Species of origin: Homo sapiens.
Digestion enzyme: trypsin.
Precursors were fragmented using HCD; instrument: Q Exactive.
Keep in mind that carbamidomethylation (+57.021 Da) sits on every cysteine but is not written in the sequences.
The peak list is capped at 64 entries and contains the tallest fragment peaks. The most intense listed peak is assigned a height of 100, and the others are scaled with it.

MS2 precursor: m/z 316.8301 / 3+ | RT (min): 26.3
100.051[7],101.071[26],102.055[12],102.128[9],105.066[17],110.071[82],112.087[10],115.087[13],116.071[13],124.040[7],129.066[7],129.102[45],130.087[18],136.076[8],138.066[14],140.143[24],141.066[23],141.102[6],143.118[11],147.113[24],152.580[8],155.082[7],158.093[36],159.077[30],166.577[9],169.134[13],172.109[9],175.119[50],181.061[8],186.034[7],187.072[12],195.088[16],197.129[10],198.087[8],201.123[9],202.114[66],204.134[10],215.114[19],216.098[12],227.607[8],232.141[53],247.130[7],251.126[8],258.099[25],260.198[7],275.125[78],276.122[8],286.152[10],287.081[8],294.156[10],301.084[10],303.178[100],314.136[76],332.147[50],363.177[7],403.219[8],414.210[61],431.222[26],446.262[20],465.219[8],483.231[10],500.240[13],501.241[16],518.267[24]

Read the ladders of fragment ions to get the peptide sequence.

The precursor at m/z 316.8301 with charge 3+ has a neutral mass of 947.468 Da.

y series, read from the C-terminus, starting from water plus a proton (19.018):
y1 175.119: +156.101 = R
y2 232.141: +57.022 = G
y3 303.178: +71.037 = A
y5 518.267: +215.089 = possibly N + T, or Q + S
The last y ion falls 430.21 short of MH+, which corresponds to residues not identified by this step

b ladder, starting at 1.007 for a proton, read from the N-terminus:
b2 275.125: +274.118 = a gap consistent with H + H
b3 332.147: +57.022 = G

Between the cleavages of b 332.147 and y 518.267, by the precursor mass: 99.07 = V

These steps get as far as [gap 274.118]GV[gap 215.089]AGR, leaving the gaps open.

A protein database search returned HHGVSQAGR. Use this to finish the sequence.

274.118 = HH (calculated 274.118)
215.089 = SQ (calculated 215.091)
Total: 947.469 Da calculated, 947.468 Da from the precursor.

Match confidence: 99%
What each peak is: y_1 +R = 175.119, y_2 +G = 232.141, y_3 +A = 303.178, y_5 +SQ = 518.267, b_2 +HH = 275.125, b_2(2+) = 138.066, b_3 +G = 332.147, b_3(2+) = 166.577, y_1-17 = 158.093, y_2-17 = 215.114, y_3-17 = 286.152, y_4-17 = 414.210, y_5-17 = 501.241, y_5-17(2+) = 251.126, b_3-18 = 314.136, b_5-18 = 500.240, a_2 = 247.130, internal-AG = 129.066, internal-HG = 195.088, internal-SQ-18 = 198.087, internal-SQ = 216.098, internal-HGV = 294.156, imm Q = 101.071, imm H = 110.071, imm R-17 = 112.087